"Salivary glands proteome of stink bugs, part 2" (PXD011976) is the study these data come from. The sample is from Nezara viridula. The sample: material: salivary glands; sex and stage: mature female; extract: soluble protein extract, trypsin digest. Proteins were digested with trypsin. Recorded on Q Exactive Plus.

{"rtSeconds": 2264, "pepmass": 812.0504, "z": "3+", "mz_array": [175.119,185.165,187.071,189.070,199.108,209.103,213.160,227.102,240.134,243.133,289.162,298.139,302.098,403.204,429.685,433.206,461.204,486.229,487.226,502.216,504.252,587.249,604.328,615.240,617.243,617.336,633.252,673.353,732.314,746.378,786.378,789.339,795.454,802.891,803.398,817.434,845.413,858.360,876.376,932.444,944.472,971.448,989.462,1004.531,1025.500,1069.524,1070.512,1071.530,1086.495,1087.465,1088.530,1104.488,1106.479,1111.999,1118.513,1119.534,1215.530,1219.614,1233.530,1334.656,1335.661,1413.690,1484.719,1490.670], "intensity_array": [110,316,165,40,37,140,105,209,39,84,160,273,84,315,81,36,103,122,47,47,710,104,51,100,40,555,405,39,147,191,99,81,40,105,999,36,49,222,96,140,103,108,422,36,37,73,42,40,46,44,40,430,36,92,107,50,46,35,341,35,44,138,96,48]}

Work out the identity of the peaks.
175.119: y1, 289.162: y2, 403.204: y3, 504.252: y4, 617.336: y5, 746.378: y6, 803.398: y7, 932.444: y8, 989.462: y9, 1104.488: y10, 1233.530: y11, 1490.670: y14, 213.160: b2, 673.353: b6, 944.472: b9, 1088.530: b11, 487.226: y4-NH3, 786.378: y7-NH3, 971.448: y9-H2O, 486.229: y9-H2O++, 1087.465: y10-NH3, 1215.530: y11-H2O, 1070.512: b11-H2O, 185.165: a2, 187.071: int. GE, 199.108: int. PE-CO, 227.102: int. PE, 243.133: int. LE, 298.139: int. PEA, 302.098: int. EDG, 461.204: int. PEAY, 633.252: int. PEAYGD

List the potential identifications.
LVPEAYGDVGSLEDGEGELTNNR, 99%

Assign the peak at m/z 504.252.
Peak m/z 504.252 -> y4: the last 4 residues (TNNR), charge 1+.